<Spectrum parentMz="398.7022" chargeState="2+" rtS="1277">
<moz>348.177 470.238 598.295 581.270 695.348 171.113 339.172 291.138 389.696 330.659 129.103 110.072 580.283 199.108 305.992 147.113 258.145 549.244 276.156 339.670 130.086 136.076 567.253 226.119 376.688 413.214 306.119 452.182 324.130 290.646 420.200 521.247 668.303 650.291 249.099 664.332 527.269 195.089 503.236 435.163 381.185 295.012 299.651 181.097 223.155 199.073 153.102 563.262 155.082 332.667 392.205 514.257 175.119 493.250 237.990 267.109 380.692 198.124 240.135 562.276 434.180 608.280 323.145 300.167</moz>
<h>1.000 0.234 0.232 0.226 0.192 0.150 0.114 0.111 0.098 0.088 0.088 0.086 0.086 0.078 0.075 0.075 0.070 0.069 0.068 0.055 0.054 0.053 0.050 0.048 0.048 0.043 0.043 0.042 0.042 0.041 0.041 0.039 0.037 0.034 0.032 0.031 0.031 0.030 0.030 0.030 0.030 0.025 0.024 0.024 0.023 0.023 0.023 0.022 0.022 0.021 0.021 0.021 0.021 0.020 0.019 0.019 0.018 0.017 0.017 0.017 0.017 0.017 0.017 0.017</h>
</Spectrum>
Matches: {"TPQGHEK": 0.99}
PTMs: none; Chemical formula: C33H53N11O12; Backbone bonds with an ion: 6 of 6; From protein: N-acetylglucosamine-1-phosphotransferase subunit gamma (GNPTG, Q9UJJ9); Protein's organism: Homo sapiens; Precursor neutral mass: 795.390 Da; Order not fixed by the main ion series: none
Annotated peaks:
mz,ion
348.177,y6++
470.238,y4
598.295,y5
581.270,y5-NH3
695.348,y6
171.113,a2
339.172,y6-H2O++
291.138,y5-NH3++
389.696,precursor-H2O++
129.103,y1-H2O
110.072,imm H
580.283,y5-H2O
199.108,b2
147.113,y1
258.145,y2-H2O
549.244,int PQGHE
276.156,y2
130.086,y1-NH3
226.119,int PQ
413.214,y3
306.119,int GHE-H2O
324.130,int GHE
290.646,y5-H2O++
420.200,int PQGH
521.247,b5
650.291,b6
249.099,int HE-H2O
195.089,int GH
503.236,b5-H2O
299.651,y5++
181.097,b2-H2O
493.250,a5
267.109,int HE
198.124,int PQ-CO
323.145,int QGH

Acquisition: Sample species: Homo sapiens. Precursors were fragmented using HCD.